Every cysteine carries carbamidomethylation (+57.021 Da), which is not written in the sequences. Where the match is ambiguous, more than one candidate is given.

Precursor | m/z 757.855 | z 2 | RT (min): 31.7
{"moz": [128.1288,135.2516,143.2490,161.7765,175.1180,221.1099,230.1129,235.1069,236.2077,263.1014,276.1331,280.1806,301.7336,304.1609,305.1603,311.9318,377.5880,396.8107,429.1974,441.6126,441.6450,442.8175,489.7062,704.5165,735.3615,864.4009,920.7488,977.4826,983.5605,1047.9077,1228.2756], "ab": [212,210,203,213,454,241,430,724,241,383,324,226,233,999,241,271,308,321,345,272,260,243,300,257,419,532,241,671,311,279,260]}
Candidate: DFFQLETKSDER
Chance of being right: 0.99
PTMs: none; Share of listed intensity explained: 39%; Bond coverage: 6 of 11; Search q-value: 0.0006; From protein: DNA-directed RNA polymerase subunit beta (rpoB, A5FIJ3); Residues: 33-44; Organism: Flavobacterium johnsoniae; Neutral mass: 1513.695 Da; Residues the ladder does not order: D1-F2, F3-Q4, T7-D10
Peak assignments: [(175.1180, "y1"), (304.1609, "y2"), (735.3615, "y6"), (864.4009, "y7"), (977.4826, "y8"), (263.1014, "b2"), (235.1069, "a2")]

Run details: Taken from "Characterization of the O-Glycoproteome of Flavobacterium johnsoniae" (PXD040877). The origin of the sample is Flavobacterium johnsoniae UW101. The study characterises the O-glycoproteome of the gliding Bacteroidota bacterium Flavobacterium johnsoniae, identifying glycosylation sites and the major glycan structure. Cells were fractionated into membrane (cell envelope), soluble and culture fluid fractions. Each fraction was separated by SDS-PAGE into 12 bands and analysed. Experimental condition: strain: UW101; material: soluble fraction; extract: SDS-PAGE gel bands, trypsin digest. For digestion, trypsin was used. Acquired on Orbitrap Fusion Lumos.